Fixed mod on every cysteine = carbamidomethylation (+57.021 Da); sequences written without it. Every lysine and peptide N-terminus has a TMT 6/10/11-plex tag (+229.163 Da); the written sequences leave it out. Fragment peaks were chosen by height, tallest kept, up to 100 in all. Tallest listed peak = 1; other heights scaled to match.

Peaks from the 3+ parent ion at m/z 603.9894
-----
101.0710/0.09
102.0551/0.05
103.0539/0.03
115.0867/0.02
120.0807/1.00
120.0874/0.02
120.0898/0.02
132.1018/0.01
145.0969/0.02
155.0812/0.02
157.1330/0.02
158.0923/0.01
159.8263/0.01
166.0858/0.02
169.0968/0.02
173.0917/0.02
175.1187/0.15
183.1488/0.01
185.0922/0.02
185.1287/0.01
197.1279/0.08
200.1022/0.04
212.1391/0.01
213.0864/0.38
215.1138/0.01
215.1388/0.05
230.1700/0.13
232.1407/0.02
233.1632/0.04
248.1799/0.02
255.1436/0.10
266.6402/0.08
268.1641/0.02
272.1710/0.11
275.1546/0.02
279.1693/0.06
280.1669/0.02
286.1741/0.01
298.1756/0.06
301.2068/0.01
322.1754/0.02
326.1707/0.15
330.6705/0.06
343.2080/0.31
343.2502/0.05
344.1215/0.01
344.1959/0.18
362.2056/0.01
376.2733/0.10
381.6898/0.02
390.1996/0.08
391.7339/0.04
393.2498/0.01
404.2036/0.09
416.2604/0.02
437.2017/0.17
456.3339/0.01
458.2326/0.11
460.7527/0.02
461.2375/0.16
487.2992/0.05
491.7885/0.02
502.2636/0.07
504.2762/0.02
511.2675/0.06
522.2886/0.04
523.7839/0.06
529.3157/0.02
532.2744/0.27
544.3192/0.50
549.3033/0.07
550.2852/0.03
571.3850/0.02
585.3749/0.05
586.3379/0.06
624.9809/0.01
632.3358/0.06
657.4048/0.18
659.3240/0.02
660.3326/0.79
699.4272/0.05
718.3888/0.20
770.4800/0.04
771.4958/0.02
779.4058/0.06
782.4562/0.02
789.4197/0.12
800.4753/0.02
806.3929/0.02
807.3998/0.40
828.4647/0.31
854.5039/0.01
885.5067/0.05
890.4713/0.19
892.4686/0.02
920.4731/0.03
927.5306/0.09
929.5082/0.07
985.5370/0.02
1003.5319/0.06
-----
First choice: CAAQFLTALFDAPR, probability 0.99
Formula: C79[13C]4H129N20[15N]O22S
Monoisotopic mass: 1808.9446 Da
Matched intensity: 54%
Backbone bonds with an ion: 12 of 13
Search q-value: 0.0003
Matched peaks: 175.1187 y1; 272.1710 y2; 343.2080 y3; 458.2326 y4; 718.3888 y6; 789.4197 y7; 890.4713 y8; 390.1996 b1; 461.2375 b2; 532.2744 b3; 660.3326 b4; 807.3998 b5; 158.0923 y1-NH3; 255.1436 y2-NH3; 985.5370 y9-H2O; 362.2056 a1; 504.2762 a3; 632.3358 a4; 779.4058 a5; 145.0969 TA-CO internal; 155.0812 TA-H2O internal; 157.1330 AL-CO internal; 169.0968 AP internal; 173.0917 TA internal; 185.1287 AL internal; 197.1279 LT-H2O internal; 200.1022 AQ internal; 215.1388 LT internal; 268.1641 LTA-H2O internal; 286.1741 LTA internal; 101.0710 immonium Q; 120.0807 immonium F; 230.1700 cleaved tag

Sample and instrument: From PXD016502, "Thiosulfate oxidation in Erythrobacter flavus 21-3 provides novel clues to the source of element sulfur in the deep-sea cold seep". Species: Qipengyuania flava. The study asks how the cold-seep bacterium Erythrobacter flavus 21-3, which lacks the Sox complex, oxidises thiosulfate and makes zero-valent sulfur. TMT proteomics compared cells grown in 2216E medium with or without 40 mM thiosulfate, harvested at 18 h and 36 h, in three biological replicates. Candidate genes were then tested with knockout mutants. enzyme=trypsin. The instrument was Q Exactive Plus, and the fragmentation method was HCD.